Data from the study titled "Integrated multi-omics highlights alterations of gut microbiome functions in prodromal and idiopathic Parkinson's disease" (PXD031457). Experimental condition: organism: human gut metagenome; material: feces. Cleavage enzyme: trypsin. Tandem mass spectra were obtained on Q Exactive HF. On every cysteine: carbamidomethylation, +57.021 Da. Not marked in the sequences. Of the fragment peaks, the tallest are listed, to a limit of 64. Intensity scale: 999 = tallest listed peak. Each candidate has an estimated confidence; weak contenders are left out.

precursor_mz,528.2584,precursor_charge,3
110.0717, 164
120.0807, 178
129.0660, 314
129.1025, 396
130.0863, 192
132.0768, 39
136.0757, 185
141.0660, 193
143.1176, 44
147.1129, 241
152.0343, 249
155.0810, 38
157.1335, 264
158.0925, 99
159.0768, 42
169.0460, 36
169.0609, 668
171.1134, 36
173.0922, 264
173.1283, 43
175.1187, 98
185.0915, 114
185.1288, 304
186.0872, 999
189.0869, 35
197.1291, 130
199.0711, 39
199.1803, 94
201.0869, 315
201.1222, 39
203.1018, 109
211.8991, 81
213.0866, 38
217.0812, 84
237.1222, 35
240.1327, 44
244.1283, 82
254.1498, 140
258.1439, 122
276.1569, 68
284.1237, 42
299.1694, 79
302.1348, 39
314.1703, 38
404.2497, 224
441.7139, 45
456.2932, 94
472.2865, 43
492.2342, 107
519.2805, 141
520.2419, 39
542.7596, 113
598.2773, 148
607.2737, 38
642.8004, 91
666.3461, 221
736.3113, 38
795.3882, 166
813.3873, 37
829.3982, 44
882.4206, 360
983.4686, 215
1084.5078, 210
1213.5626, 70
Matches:
* GQLAETTSEFDKEK	99%
Modified residues: none; Formula: C67H107N17O27; Mass error: +0.7 ppm; Share of listed intensity explained: 74%; Backbone bonds with an ion: 12 of 13; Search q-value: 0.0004; Measured neutral mass: 1581.753 Da; Residues whose order the peaks leave open: G1-Q2
Explained peaks:
110.0717, 164 n/a
120.0807, 178 immonium F
129.0660, 314 n/a
129.1025, 396 y1-H2O
130.0863, 192 y1-NH3
132.0768, 39 n/a
136.0757, 185 n/a
141.0660, 193 n/a
143.1176, 44 n/a
147.1129, 241 y1
152.0343, 249 n/a
155.0810, 38 n/a
157.1335, 264 int. LA-CO
158.0925, 99 a2
159.0768, 42 n/a
169.0460, 36 n/a
169.0609, 668 b2-NH3
171.1134, 36 n/a
173.0922, 264 int. AE-CO
173.1283, 43 n/a
175.1187, 98 n/a
185.0915, 114 int. TT-H2O
185.1288, 304 int. LA
186.0872, 999 b2
189.0869, 35 int. TS
197.1291, 130 n/a
199.0711, 39 int. SE-H2O
199.1803, 94 n/a
201.0869, 315 int. AE
201.1222, 39 n/a
203.1018, 109 int. TT
211.8991, 81 n/a
213.0866, 38 n/a
217.0812, 84 int. SE
237.1222, 35 n/a
240.1327, 44 n/a
244.1283, 82 int. DK
254.1498, 140 n/a
258.1439, 122 y2-H2O
276.1569, 68 y2
284.1237, 42 int. AET-H2O
299.1694, 79 b3
302.1348, 39 int. AET
314.1703, 38 int. LAE
404.2497, 224 y3
441.7139, 45 y7++
456.2932, 94 n/a
472.2865, 43 n/a
492.2342, 107 y8++
519.2805, 141 y4
520.2419, 39 int. EFDK
542.7596, 113 y9++
598.2773, 148 y10-H2O++
607.2737, 38 n/a
642.8004, 91 y11++
666.3461, 221 y5
736.3113, 38 n/a
795.3882, 166 y6
813.3873, 37 n/a
829.3982, 44 n/a
882.4206, 360 y7
983.4686, 215 y8
1084.5078, 210 y9
1213.5626, 70 y10